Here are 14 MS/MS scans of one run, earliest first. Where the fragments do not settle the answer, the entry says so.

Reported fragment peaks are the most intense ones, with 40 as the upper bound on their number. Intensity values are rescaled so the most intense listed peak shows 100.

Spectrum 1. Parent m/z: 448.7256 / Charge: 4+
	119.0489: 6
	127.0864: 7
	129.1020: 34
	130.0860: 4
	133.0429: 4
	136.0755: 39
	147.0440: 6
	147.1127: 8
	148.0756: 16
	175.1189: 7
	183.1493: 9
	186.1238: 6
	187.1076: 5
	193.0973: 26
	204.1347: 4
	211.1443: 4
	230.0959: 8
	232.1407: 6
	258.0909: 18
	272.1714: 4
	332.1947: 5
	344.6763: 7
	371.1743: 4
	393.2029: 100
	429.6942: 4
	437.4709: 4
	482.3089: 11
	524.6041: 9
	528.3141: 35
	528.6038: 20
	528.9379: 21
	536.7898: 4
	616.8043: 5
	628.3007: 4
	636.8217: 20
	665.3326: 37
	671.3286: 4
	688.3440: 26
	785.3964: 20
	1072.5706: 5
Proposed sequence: no reliable match

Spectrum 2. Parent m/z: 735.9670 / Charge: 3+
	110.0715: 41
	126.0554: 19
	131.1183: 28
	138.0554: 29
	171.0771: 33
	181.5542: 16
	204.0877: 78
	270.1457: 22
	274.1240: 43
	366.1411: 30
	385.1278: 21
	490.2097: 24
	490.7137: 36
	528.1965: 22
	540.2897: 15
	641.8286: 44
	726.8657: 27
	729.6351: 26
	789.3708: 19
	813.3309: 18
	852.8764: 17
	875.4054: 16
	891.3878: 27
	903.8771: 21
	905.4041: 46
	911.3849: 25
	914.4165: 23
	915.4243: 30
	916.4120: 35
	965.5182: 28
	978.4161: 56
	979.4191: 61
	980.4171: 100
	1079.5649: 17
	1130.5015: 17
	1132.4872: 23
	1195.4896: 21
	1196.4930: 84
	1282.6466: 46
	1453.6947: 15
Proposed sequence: unknown

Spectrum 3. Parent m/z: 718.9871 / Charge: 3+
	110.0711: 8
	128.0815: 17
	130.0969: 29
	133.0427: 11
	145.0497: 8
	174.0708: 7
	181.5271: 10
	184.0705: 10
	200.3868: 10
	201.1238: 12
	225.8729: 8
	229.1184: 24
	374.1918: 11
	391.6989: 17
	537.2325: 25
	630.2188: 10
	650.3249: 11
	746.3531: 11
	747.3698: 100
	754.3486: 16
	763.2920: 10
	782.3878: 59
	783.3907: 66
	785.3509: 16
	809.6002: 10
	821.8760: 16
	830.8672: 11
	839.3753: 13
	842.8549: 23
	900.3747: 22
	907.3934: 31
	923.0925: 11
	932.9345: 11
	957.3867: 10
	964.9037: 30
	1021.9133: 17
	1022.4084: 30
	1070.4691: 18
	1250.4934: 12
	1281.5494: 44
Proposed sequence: no reliable match

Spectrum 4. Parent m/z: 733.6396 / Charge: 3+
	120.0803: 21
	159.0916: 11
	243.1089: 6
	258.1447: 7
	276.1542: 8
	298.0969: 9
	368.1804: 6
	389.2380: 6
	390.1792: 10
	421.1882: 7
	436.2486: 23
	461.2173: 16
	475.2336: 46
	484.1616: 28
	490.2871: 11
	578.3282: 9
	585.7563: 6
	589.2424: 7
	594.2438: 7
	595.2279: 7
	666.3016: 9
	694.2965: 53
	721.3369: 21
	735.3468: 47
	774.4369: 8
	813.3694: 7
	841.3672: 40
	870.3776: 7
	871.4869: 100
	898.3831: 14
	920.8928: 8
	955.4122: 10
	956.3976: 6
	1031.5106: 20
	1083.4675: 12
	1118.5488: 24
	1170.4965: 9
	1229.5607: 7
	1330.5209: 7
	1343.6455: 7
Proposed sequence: none found
Some peaks fit a peptide that may have been co-isolated: HC(+57.02)GEPLFGGQSC(+57.02)PGNITIEK (3+), giving y2+ 276.1542, b2+ 298.0969, y3+ 389.2380, b4+ 484.1616, y4+ 490.2871, b6+ 694.2965, y7+ 774.4369, b7+ 841.3672, y8+ 871.4869, b8+ 898.3831, b9+ 955.4122, b10+ 1083.4675, y10+ 1118.5488, b11+ 1170.4965

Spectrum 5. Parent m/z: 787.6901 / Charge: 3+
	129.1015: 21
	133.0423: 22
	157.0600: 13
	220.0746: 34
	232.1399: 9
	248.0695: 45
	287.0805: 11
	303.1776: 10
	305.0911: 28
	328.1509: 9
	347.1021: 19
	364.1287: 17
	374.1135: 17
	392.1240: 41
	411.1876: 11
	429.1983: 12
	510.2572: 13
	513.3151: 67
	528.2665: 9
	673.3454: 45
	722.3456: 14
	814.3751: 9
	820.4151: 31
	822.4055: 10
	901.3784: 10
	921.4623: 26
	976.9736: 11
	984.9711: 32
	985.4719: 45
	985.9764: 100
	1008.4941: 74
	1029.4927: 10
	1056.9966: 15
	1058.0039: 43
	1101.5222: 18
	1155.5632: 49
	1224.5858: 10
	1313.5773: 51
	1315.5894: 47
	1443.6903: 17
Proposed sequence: not identified
Some peaks fit a peptide that may have been co-isolated: C(+57.02)SGSPTETVKC(+57.02)FSTFC(+57.02)PIAGR (3+), giving y2+ 232.1399, b2+ 248.0695, y3+ 303.1776, b3+ 305.0911, b4+ 392.1240, y5+ 513.3151, y6+ 673.3454, y7+ 820.4151, y8+ 921.4623, y9+ 1008.4941, y10+ 1155.5632, y11+ 1315.5894, y12+ 1443.6903

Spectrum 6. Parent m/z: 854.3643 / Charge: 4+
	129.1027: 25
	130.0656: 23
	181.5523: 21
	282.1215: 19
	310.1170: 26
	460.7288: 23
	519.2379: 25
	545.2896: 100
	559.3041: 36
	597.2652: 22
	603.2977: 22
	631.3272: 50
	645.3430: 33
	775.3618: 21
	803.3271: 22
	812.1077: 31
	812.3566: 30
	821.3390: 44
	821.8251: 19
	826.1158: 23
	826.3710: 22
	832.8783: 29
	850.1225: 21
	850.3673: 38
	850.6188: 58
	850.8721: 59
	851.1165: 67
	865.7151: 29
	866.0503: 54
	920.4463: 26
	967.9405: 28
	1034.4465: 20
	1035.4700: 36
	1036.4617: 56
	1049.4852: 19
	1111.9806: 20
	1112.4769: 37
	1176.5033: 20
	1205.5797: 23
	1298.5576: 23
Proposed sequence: none found

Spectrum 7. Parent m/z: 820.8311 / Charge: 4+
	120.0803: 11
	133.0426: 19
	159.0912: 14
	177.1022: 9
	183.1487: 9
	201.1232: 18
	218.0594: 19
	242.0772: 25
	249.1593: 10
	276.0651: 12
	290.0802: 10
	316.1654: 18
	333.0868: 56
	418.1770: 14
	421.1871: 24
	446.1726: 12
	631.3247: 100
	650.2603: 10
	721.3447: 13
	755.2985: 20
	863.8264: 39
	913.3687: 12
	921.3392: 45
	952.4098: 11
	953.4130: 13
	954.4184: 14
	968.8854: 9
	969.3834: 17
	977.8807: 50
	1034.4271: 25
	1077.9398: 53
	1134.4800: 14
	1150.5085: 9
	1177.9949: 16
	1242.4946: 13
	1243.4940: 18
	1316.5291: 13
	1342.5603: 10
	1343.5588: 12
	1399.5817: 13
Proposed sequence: not identified

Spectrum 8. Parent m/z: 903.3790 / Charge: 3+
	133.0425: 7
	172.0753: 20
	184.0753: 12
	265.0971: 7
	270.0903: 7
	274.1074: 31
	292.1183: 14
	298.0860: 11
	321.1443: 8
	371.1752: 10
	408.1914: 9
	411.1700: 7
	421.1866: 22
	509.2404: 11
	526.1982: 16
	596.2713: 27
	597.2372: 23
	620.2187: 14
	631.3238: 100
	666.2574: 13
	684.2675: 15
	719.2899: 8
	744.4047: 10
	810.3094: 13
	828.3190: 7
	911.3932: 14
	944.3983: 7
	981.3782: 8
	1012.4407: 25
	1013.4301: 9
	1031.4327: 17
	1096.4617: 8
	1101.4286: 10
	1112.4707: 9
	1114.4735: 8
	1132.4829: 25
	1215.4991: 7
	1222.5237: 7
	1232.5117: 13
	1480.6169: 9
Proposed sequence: none found

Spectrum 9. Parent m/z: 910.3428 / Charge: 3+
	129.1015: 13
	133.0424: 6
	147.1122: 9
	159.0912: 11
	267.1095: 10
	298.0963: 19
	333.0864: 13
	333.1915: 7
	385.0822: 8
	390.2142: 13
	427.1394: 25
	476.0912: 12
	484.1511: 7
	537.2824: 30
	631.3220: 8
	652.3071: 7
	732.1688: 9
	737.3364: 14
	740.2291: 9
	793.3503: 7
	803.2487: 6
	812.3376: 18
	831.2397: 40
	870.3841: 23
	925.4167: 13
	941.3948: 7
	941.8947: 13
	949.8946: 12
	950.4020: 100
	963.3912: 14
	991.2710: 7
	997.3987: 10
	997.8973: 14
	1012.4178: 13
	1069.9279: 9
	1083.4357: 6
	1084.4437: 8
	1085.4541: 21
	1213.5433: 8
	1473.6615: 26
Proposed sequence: unassigned

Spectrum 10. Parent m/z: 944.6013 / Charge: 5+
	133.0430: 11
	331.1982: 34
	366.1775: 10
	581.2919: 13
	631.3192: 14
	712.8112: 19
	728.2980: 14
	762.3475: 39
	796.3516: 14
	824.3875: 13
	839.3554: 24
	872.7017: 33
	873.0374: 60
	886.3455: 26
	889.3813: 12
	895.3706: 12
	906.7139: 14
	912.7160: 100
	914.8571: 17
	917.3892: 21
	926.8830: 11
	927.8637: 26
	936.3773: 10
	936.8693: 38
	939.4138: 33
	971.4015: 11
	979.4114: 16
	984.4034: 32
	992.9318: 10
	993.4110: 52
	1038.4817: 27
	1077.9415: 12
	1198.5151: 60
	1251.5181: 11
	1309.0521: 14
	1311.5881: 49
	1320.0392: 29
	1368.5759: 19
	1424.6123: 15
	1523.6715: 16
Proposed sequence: unidentified
Some peaks fit a peptide that may have been co-isolated: LTDRYIC(+57.02)DSEGNVIC(+57.02)VDGWSYPSK (3+), giving y3+ 331.1982, y5+ 581.2919, y10+ 1198.5151, b12+ 1424.6123, b13+ 1523.6715

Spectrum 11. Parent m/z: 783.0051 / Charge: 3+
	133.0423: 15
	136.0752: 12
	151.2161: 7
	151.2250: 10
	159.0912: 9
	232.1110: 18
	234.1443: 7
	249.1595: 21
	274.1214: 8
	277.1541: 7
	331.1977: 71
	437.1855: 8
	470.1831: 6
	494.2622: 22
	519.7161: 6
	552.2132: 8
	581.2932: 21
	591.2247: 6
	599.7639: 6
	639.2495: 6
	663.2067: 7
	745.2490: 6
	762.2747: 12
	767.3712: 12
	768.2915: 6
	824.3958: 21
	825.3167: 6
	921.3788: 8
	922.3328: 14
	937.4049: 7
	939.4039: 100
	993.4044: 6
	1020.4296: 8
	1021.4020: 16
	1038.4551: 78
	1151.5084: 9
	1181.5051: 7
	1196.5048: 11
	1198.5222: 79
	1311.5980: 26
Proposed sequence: none found
Some peaks fit a peptide that may have been co-isolated: YIC(+57.02)DSEGNVIC(+57.02)VDGWSYPSK (3+), giving y2+ 234.1443, b2+ 277.1541, y3+ 331.1977, b3+ 437.1855, y4+ 494.2622, b4+ 552.2132, y5+ 581.2932, y6+ 767.3712, b6+ 768.2915, y7+ 824.3958, b10+ 1151.5084, y10+ 1198.5222, y11+ 1311.5980

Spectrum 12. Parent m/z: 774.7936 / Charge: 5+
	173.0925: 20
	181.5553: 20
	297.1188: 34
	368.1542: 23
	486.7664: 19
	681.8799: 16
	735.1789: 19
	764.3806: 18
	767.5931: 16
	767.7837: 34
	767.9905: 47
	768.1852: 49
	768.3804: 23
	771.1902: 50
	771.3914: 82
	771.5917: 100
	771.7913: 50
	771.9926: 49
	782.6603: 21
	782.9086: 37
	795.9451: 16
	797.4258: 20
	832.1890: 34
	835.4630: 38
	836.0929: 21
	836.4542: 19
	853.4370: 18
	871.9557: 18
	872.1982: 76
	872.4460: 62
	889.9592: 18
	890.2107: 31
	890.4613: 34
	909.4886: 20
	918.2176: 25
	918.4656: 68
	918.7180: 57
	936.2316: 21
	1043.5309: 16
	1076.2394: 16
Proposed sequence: EANAC(+57.02)VVHGGELKDVSEKELDDILIYHTEIVFAR - possible, 60%
Labelled peaks:
835.4630 → y7+
486.7664 → y8++
909.4886 → y15++
797.4258 → y20+++
297.1188 → b3-H2O+
368.1542 → b4-H2O+
173.0925 → a2+
771.1902 → precursor-H2O^5
771.3914 → precursor-NH3^5
771.5917 → precursor-NH3^5 isotope
771.7913 → precursor-NH3^5 2nd isotope
771.9926 → precursor-NH3^5 3rd isotope

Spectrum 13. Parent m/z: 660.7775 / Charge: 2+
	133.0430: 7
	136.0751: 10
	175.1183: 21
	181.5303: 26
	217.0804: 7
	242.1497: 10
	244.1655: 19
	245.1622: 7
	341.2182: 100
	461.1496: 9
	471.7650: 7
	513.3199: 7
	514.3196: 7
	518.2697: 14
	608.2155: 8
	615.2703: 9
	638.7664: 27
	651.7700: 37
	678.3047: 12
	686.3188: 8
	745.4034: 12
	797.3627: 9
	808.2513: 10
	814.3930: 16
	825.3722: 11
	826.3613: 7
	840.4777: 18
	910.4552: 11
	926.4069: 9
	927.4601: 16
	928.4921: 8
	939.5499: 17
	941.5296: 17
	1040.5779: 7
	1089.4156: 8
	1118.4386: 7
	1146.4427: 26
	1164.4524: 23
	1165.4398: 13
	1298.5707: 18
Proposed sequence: unknown

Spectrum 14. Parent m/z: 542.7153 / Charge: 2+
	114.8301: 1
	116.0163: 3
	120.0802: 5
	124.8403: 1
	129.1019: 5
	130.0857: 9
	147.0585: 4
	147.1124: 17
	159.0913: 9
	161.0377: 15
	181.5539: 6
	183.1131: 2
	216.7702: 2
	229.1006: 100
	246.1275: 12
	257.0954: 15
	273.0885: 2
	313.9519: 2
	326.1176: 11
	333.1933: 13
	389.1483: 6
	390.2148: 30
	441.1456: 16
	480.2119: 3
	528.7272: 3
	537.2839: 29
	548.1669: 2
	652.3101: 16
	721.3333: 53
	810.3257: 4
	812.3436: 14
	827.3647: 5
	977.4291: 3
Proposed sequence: unidentified

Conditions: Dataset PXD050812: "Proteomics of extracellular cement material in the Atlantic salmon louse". Taxon: Lepeophtheirus salmonis. Cleavage enzyme: trypsin. Data were collected with HCD fragmentation on Orbitrap Eclipse.